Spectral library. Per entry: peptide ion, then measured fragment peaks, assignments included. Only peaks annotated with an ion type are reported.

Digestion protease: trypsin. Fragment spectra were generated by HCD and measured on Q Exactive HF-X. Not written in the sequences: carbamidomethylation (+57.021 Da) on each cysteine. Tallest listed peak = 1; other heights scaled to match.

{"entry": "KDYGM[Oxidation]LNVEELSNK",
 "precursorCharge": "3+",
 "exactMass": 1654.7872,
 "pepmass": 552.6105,
 "mz_values": [102.057, 104.055, 129.104, 130.088, 136.077, 147.115, 226.121, 261.159, 306.132, 348.192, 461.278, 464.220, 547.261, 572.307, 590.323, 611.255, 719.366, 724.343, 818.440, 838.387],
 "intensity_values": [0.259, 0.221, 1.000, 0.288, 0.518, 0.560, 0.153, 0.269, 0.171, 0.368, 0.228, 0.238, 0.400, 0.147, 0.471, 0.558, 0.772, 0.243, 0.293, 0.244],
 "annotation": ["E immonium", "M immonium", "y1-H2O", "y1-NH3", "Y immonium", "y1", "b2-H2O", "y2", "b5^2", "y3", "y4", "b4", "b5-CH4SO", "y5-H2O", "y5", "b5", "y6", "b6", "y7", "b7"]}
Conf.: 99%